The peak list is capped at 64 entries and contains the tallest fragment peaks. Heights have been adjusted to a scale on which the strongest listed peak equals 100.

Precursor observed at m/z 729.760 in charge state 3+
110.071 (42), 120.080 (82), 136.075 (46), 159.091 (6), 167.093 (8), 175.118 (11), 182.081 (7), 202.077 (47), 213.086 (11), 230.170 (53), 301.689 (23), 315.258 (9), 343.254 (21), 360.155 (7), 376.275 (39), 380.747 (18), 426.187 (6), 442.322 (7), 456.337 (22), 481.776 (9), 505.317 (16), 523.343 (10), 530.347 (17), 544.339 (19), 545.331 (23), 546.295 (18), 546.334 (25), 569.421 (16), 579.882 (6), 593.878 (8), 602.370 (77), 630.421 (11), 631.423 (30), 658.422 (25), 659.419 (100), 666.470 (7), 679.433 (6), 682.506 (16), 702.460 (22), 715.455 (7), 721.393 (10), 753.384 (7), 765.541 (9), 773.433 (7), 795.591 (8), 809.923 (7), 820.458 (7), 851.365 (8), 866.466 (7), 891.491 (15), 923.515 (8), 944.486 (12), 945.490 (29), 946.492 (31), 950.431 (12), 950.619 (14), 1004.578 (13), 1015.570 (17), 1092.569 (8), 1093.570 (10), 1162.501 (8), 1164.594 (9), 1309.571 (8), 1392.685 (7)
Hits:
  (+229.16)-LILIIEGN(+0.98)ESDEVK(+229.16)R, probability 0.80
What each peak is: 175.118: y1; 230.170: whole tag; 315.258: a1; 343.254: b1; 380.747: y4++; 456.337: b2; 481.776: y6++; 546.295: y7++; 569.421: b3; 682.506: b4; 753.384: y11++; 795.591: b5; 809.923: y12++; 866.466: y13++; 1392.685: y10

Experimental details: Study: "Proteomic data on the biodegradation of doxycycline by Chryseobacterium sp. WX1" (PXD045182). The analysed material came from Chryseobacterium sp. P567. Experimental condition: strain: WX1; material: cells; time: 24 h; medium: doxycycline degradation medium. Cleavage enzyme: trypsin. The mass spectrometer used was Orbitrap Exploris 480, with HCD as the fragmentation method.